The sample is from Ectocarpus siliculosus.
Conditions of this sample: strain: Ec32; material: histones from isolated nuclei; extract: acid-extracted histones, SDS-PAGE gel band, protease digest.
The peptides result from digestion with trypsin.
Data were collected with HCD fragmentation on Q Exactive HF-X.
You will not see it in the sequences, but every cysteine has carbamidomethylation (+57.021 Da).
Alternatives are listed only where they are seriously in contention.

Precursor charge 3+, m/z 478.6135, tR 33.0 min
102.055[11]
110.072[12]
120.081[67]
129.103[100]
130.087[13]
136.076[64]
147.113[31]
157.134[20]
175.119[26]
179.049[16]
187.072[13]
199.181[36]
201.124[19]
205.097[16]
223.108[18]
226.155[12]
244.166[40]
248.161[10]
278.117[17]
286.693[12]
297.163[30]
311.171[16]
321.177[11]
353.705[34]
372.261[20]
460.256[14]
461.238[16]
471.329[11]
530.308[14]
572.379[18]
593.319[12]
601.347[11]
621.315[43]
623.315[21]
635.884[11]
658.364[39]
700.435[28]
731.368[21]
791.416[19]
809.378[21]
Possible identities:
1) FGRP[Oxidation]FLGATVKPK (65%)
Neutral mass: 1432.819 Da
Fragment assignments:
120.081  immonium F
129.103  y1-H2O
130.087  y1-NH3
147.113  y1
205.097  b2
226.155  y2-H2O
244.166  y2
286.693  y5^2
372.261  y3
471.329  y4
530.308  internal RP[Oxidation]FL
572.379  y5
593.319  a5
621.315  b5
700.435  y7
791.416  b7